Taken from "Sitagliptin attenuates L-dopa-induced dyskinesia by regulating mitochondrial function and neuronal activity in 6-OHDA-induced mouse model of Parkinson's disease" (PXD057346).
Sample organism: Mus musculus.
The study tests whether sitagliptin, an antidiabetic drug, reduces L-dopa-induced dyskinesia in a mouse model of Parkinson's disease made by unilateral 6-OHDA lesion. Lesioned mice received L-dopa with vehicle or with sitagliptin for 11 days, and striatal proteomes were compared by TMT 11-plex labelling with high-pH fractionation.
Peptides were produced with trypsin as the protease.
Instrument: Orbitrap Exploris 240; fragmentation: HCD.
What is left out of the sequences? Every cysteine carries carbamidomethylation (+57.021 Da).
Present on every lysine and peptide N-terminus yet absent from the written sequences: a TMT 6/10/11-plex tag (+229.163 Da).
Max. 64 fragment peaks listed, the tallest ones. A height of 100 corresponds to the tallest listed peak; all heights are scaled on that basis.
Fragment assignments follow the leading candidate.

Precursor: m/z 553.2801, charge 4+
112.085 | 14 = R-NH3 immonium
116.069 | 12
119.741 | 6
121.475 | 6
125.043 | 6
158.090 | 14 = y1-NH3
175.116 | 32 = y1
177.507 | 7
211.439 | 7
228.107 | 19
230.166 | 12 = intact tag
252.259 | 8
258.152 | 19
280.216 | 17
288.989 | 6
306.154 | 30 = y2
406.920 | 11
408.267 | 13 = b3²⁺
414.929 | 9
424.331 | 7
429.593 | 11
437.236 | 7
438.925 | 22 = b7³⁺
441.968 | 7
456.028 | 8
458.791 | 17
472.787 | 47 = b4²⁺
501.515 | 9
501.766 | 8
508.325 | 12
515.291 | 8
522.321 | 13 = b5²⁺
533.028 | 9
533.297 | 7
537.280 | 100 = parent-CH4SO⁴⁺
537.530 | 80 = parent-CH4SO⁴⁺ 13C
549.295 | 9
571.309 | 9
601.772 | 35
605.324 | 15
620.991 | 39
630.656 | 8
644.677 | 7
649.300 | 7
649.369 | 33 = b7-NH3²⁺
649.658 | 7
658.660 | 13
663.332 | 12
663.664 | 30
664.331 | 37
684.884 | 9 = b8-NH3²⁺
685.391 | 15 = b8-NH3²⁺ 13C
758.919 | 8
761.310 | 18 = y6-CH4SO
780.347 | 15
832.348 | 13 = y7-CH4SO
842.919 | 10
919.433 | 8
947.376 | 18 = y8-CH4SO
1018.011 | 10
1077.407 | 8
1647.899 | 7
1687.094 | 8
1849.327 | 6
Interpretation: KVEEVRDAM(ox)ENEMR
Conf.: 0.65
Other contenders: KVEEVRDAMENEM(ox)R [0.25]
These differ only in where the modification sits.
Protein: MICOS complex subunit Mic60 (Immt, Q8CAQ8)
Location: 466-479
Protein's organism: Mus musculus
Observed mass: 2209.091 Da